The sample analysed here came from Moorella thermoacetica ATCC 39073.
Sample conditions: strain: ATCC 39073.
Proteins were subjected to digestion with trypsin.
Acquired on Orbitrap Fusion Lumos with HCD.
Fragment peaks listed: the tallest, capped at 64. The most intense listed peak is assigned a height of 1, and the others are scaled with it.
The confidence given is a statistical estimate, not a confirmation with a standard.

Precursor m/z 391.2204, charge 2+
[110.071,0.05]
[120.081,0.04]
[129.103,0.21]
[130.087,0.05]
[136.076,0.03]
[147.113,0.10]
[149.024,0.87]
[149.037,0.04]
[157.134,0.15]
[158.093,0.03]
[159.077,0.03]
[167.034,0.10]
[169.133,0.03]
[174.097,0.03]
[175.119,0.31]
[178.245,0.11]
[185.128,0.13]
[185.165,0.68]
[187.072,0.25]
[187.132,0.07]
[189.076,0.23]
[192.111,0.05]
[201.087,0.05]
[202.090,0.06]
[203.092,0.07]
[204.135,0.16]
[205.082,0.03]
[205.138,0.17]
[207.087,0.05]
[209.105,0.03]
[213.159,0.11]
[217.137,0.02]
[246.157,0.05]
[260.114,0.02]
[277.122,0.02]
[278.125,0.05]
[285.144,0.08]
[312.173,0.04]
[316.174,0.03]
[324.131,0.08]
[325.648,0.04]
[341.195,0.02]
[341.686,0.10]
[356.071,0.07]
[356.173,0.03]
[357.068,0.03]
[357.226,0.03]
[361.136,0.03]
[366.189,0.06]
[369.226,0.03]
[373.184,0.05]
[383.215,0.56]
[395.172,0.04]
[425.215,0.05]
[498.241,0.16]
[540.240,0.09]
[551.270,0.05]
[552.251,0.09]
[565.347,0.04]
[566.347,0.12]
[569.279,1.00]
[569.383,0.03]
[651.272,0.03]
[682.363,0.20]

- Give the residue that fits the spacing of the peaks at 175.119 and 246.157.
  Subtraction gives 71.038, which matches the residue mass of alanine (A) (71.037).

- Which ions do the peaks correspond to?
  y1 at 175.119, y2 at 246.157, y3 at 383.215, y4 at 498.241, y5 at 569.279, y5²⁺ at 285.144, y6 at 682.363, y6²⁺ at 341.686, b2 at 213.159, y1-NH3 at 158.093, y3-NH3 at 366.189, y5-H2O at 551.270, y5-NH3 at 552.251, a2 at 185.165, internal IA-CO at 157.134, internal AD-CO at 159.077, internal IA at 185.128, internal AD at 187.072, internal HA at 209.105, internal ADH at 324.131, imm(H) at 110.071

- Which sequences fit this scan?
  VIADHAR (prob. 0.99)

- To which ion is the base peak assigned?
  The ion at m/z 569.279 is y5, corresponding to the last 5 residues (ADHAR), charge 1+.

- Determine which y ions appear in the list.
  y1, y2, y3, y4, y5 and y6.